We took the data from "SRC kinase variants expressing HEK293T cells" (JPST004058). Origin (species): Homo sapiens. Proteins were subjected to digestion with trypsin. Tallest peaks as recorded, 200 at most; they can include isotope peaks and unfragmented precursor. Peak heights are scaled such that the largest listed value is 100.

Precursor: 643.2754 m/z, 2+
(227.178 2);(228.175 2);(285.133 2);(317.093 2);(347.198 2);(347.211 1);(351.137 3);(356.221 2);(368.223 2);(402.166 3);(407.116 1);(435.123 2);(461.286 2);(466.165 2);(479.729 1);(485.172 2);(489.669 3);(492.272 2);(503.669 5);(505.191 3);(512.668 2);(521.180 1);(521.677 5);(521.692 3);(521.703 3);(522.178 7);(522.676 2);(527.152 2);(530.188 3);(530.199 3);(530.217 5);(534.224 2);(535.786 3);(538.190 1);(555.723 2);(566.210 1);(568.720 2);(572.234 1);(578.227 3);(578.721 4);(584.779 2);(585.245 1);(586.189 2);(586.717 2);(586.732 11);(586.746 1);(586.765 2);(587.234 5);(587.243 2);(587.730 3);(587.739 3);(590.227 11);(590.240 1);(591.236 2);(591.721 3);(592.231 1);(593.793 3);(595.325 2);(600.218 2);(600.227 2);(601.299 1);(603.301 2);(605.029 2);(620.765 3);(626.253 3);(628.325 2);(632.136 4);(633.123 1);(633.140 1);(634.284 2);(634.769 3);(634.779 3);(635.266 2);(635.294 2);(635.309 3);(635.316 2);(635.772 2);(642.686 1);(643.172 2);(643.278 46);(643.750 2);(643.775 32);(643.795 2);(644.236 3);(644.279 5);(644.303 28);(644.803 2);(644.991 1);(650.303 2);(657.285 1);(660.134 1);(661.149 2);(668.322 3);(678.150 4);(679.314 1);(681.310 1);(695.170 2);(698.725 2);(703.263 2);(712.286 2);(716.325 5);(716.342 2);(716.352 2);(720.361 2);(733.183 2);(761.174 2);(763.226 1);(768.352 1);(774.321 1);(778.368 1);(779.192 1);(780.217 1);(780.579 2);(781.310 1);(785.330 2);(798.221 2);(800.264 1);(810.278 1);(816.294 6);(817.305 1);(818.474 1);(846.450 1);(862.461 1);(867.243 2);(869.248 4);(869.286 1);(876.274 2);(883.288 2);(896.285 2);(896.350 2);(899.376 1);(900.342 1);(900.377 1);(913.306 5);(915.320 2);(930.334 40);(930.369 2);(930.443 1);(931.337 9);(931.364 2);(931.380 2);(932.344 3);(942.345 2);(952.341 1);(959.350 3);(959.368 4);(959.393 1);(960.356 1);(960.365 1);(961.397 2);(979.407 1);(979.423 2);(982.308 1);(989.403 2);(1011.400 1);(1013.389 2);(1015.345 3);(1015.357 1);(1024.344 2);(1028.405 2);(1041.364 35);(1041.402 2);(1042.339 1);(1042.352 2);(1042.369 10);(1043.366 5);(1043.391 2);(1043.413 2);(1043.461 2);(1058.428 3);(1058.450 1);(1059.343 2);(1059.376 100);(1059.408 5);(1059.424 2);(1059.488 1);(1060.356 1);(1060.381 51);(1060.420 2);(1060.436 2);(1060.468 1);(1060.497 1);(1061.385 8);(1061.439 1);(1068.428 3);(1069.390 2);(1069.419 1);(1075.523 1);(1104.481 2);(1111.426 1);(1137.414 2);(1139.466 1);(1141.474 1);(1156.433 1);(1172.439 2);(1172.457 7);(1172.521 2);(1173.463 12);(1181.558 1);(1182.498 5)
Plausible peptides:
  IIET(+79.97)PPHRY(+79.97) - weak, 50%
  other - weak, 50%
Measured neutral mass: 1284.536 Da
Peak annotations: y6 930.334, y7 1059.376, y7^2+ 530.188, y8 1172.457, y8^2+ 586.732, b2 227.178, b3 356.221, b5 634.284, y3-NH3 538.190, y6-NH3 913.306, y7-H3PO4 961.397, y7-H2O 1041.364, y7-NH3 1042.352, y7-H2O^2+ 521.180, y7-NH3^2+ 521.677, y8-NH3^2+ 578.227, parent-NH3^2+ 634.769, parent^2+ 643.278, y8^2+ M+1 587.234, y8^2+ M+2 587.739, parent-NH3^2+ M+1 635.266, parent^2+ M+1 643.775, parent^2+ M+2 644.279, y6 M+1 931.337, y6 M+2 932.344